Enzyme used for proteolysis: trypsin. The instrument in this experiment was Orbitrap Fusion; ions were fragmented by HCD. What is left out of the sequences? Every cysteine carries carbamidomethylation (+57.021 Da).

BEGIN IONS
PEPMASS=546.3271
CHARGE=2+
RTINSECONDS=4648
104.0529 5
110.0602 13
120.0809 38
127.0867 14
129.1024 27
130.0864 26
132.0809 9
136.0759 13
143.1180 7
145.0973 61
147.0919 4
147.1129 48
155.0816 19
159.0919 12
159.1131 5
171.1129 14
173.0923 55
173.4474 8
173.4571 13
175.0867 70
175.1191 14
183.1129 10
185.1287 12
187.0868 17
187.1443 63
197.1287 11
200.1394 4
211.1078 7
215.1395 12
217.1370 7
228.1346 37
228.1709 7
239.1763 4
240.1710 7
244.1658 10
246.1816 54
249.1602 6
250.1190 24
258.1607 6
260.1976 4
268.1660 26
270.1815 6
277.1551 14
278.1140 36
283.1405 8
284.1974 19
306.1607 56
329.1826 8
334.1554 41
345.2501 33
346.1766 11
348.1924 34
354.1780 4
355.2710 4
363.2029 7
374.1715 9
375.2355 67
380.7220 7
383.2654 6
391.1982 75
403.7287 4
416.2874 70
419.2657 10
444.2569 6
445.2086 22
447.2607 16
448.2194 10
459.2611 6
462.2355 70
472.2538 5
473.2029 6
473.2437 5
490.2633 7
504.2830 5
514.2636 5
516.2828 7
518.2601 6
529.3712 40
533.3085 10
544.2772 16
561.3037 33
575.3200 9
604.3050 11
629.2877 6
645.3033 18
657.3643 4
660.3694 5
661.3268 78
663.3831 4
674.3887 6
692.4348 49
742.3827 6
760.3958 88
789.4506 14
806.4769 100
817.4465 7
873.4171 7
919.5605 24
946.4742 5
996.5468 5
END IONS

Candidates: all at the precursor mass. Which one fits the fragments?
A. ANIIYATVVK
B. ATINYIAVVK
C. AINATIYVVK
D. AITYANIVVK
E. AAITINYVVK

B, peptide ATINYIAVVK. b and y ions matched: 4 for A, 9 for B, 4 for C, 5 for D and 3 for E.

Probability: 99%
Peak annotations:
129.1024,y1-18
130.0864,y1-17
136.0759,imm. Y
145.0973,a2
147.1129,y1
155.0816,b2-18
173.0923,b2
228.1709,y2-18
246.1816,y2
268.1660,b3-18
270.1815,AVV internal
284.1974,IAV internal
329.1826,TIN internal
345.2501,y3
348.1924,YIA internal
383.2654,IAVV internal
391.1982,INY internal
416.2874,y4
447.2607,YIAV internal
462.2355,NYIA internal
504.2830,INYI internal
529.3712,y5
692.4348,y6
789.4506,y7-17
806.4769,y7
919.5605,y8